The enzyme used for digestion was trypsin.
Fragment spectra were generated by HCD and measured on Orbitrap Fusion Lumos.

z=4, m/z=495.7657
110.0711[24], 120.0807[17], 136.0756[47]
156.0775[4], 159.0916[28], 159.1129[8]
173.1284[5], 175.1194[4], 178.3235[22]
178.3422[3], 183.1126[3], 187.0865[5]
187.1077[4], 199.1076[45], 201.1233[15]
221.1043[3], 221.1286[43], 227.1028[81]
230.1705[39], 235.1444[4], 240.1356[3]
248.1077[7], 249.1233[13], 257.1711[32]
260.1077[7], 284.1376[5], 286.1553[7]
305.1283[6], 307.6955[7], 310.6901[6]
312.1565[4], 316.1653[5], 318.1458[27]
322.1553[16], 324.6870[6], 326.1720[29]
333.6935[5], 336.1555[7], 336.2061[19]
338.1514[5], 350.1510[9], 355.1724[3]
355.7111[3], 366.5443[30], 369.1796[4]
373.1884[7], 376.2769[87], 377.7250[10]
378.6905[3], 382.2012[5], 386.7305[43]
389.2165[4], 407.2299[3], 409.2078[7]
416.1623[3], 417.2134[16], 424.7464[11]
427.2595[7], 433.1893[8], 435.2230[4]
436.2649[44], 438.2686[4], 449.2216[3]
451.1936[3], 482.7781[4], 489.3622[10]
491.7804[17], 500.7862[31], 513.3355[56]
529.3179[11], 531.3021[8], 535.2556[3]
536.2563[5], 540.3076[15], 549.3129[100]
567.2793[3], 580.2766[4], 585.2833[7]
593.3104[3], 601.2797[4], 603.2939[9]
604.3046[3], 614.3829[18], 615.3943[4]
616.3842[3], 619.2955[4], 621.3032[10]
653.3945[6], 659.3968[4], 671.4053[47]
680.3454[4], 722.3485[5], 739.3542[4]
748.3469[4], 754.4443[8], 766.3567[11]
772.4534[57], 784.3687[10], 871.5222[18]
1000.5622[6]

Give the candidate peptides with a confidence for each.
#1 TFSVWYVPEVTGTHK(+229.16)	0.99

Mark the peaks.
m/z 376.2769: y1 +K(+229.16)
m/z 513.3355: y2 +H
m/z 257.1711: y2²⁺
m/z 614.3829: y3 +T
m/z 307.6955: y3²⁺
m/z 671.4053: y4 +G
m/z 336.2061: y4²⁺
m/z 772.4534: y5 +T
m/z 386.7305: y5²⁺
m/z 871.5222: y6 +V
m/z 436.2649: y6²⁺
m/z 1000.5622: y7 +E
m/z 500.7862: y7²⁺
m/z 549.3129: y8²⁺ +P
m/z 366.5443: y8³⁺
m/z 249.1233: b2 +TF
m/z 336.1555: b3 +S
m/z 435.2230: b4 +V
m/z 621.3032: b5 +W
m/z 784.3687: b6 +Y
m/z 653.3945: y4-H2O
m/z 754.4443: y5-H2O
m/z 377.7250: y5-H2O²⁺
m/z 427.2595: y6-H2O²⁺
m/z 491.7804: y7-H2O²⁺
m/z 540.3076: y8-H2O²⁺
m/z 318.1458: b3-H2O
m/z 417.2134: b4-H2O
m/z 603.2939: b5-H2O
m/z 766.3567: b6-H2O
m/z 221.1286: a2
m/z 407.2299: a4
m/z 593.3104: a5
m/z 159.1129: SV-CO internal
m/z 173.1284: VT-CO internal
m/z 183.1126: VT-H2O internal
m/z 187.1077: SV internal
m/z 199.1076: PE-CO internal
m/z 201.1233: VT internal
m/z 227.1028: PE internal
m/z 286.1553: VW internal
m/z 322.1553: WY-CO internal
m/z 326.1720: VPE internal
m/z 350.1510: WY internal
m/z 373.1884: SVW internal
m/z 449.2216: VWY internal
m/z 110.0711: imm H
m/z 120.0807: imm F
m/z 136.0756: imm Y
m/z 159.0916: imm W
m/z 230.1705: tag ion